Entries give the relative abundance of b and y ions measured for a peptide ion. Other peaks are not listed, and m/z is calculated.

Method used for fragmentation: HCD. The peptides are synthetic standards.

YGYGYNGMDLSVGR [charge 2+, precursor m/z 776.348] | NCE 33
175.119; 21 y1
221.092; 59 b2
232.140; 37 y2
331.209; 17 y3
384.155; 18 b3
418.241; 45 y4
441.177; 23 b4
474.732; 1 y9 2+
531.325; 68 y5
556.264; 2 y10 2+
604.240; 4 b5
646.352; 51 y6
666.306; 5 y12 2+
694.817; 1 y13 2+
718.283; 2 b6
775.305; 1 b7
777.392; 26 y7
834.414; 96 y8
948.457; 100 y9
1111.520; 34 y10
1168.542; 80 y11
1331.605; 8 y12
1388.626; 11 y13

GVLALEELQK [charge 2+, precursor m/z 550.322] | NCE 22
147.113; 14 y1
157.097; 29 b2
270.181; 67 b3
275.171; 7 y2
341.218; 47 b4
380.216; 5 y6 2+
388.255; 5 y3
415.735; 3 y7 2+
454.302; 18 b5
472.277; 100 y8 2+
517.298; 13 y4
521.811; 1 y9 2+
583.345; 5 b6
646.341; 41 y5
712.388; 3 b7
759.425; 59 y6
825.472; 4 b8
830.462; 57 y7
943.546; 24 y8
953.530; 4 b9

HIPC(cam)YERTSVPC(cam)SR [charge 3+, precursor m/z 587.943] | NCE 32
175.119; 1 y1
251.150; 15 b2
481.745; 2 y8 2+
519.234; 2 y4
707.814; 2 y11 2+
756.340; 100 y12 2+
812.882; 7 y13 2+

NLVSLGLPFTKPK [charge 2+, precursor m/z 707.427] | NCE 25
228.134; 100 b2
244.166; 33 y2
327.203; 88 b3
372.261; 8 y3
414.235; 21 b4
473.308; 5 y4
500.813; 3 y9 2+
527.319; 5 b5
544.329; 18 y10 2+
584.340; 12 b6
593.863; 60 y11 2+
620.377; 2 y5
650.405; 10 y12 2+
697.424; 13 b7
717.429; 71 y6
830.513; 11 y7
887.535; 61 y8
1000.619; 17 y9
1042.593; 2 b10
1087.651; 80 y10
1170.688; 4 b11
1186.719; 29 y11

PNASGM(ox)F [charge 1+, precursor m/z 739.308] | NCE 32
166.086; 2 y1
212.103; 88 b2
283.140; 100 b3
313.122; 35 y2
370.172; 34 b4
427.194; 16 b5
457.175; 15 y4
528.212; 19 y5
574.229; 15 b6
642.255; 7 y6

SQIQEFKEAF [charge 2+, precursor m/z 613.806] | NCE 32
166.086; 26 y1
216.098; 100 b2
237.123; 8 y2
329.182; 13 b3
457.241; 3 b4
494.261; 13 y4
506.261; 2 y8 2+
586.283; 4 b5
641.329; 11 y5
733.352; 7 b6
770.372; 11 y6
898.430; 9 y7
990.489; 6 b8
1011.515; 11 y8
1061.526; 3 b9

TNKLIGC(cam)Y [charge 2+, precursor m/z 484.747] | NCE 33
182.081; 100 y1
216.098; 25 b2
314.195; 2 b6 2+
342.112; 41 y2
344.193; 23 b3
399.133; 16 y3
457.277; 57 b4
512.217; 7 y4
570.361; 29 b5
625.301; 4 y5
627.382; 14 b6
753.396; 35 y6
787.413; 11 b7
867.439; 14 y7

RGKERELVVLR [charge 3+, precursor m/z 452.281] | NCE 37
175.119; 100 y1
288.203; 12 y2
314.188; 20 b5 2+
342.225; 4 b3
378.709; 10 b6 2+
387.271; 35 y3
435.251; 10 b7 2+
442.787; 17 y7 2+
484.785; 39 b8 2+
486.340; 35 y4
534.320; 30 b9 2+
571.356; 10 y9 2+
590.862; 13 b10 2+
599.424; 28 y5
599.867; 53 y10 2+
728.466; 27 y6

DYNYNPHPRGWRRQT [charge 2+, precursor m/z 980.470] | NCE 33
279.098; 5 b2
393.140; 12 b3
404.225; 19 y3
528.794; 2 y8 2+
556.204; 4 b4
645.850; 19 y10 2+
670.247; 2 b5
702.871; 4 y11 2+
784.403; 5 y12 2+
803.427; 9 y6
841.425; 6 y13 2+
856.911; 22 b13 2+
904.358; 8 b7
920.941; 26 b14 2+
922.956; 100 y14 2+
1157.512; 4 b9

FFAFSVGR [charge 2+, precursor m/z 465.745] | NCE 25
232.140; 2 y2
295.144; 41 b2
331.209; 4 y3
366.181; 14 b3
392.211; 2 y7 2+
418.241; 19 y4
565.309; 33 y5
636.346; 100 y6
783.415; 11 y7